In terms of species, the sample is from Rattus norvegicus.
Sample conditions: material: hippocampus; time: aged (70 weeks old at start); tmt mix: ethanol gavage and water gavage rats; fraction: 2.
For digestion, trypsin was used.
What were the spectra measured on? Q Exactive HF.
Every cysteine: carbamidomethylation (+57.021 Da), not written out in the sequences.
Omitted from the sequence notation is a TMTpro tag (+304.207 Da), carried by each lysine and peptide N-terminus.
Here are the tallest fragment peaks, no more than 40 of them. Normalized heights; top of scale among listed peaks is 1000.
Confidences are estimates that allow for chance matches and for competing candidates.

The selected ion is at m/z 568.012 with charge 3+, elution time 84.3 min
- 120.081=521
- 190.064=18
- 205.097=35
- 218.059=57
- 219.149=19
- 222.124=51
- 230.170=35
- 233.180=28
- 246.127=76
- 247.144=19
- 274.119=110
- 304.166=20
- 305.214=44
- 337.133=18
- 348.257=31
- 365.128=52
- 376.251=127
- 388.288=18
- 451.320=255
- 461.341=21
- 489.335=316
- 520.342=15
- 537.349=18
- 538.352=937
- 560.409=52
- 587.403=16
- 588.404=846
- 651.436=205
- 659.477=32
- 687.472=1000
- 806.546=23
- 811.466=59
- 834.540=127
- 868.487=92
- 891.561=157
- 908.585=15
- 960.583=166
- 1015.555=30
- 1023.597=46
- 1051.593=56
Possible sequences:
  ALVVFGCISK (prob. 0.99)
Formula: C66[13C]14H134N14[15N]4O19S
Theoretical neutral mass: 1701.0144 Da
Explained intensity: 90%
Bond coverage: 9 of 9
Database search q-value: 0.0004
From protein: Neurofibromin (Nf1, P97526)
Residues: 2229-2238
Species: Rattus norvegicus
Neutral mass: 1701.014 Da
Residues whose order the peaks leave open: none
Fragment matches:
ion	m/z
imm. F	120.081
internal-GC-CO	190.064
internal-FG	205.097
internal-GC	218.059
internal-VF-CO	219.149
internal-VF	247.144
internal-VFG	304.166
intact tag	305.214
a1	348.257
internal-FGC	365.128
b1	376.251
y1	451.320
a2	461.341
b2	489.335
y2-H2O	520.342
y2	538.352
a3	560.409
b3	588.404
y3	651.436
a4	659.477
b4	687.472
a5	806.546
y4	811.466
b5	834.540
y5	868.487
b6	891.561
y6	1015.555
a7	1023.597
b7	1051.593